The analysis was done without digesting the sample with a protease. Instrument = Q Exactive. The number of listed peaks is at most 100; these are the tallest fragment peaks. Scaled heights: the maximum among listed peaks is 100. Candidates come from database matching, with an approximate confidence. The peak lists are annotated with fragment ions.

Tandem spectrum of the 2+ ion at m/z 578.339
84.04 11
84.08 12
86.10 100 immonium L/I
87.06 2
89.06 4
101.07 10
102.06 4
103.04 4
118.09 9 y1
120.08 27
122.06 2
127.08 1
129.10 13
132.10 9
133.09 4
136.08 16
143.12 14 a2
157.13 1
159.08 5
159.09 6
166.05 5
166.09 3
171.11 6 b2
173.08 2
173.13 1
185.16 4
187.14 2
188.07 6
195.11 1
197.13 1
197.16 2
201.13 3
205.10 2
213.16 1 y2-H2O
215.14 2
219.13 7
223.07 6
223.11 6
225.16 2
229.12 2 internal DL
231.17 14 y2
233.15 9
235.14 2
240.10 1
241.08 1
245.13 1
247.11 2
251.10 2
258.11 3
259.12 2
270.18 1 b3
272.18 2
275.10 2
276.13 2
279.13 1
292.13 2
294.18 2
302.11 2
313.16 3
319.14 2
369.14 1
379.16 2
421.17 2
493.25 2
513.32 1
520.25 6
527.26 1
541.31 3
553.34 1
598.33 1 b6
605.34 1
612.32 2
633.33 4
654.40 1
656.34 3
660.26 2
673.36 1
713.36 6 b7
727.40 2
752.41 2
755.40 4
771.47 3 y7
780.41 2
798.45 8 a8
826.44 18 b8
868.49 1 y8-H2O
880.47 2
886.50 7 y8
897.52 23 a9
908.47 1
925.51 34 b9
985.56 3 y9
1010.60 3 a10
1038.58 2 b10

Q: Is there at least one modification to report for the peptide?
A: None.

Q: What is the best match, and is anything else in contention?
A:
1. GLVDGRDLVIV (confident, 99%)

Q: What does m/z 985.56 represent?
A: Identity of m/z 985.56: y9 - the last 9 residues (VDGRDLVIV), charge 1+.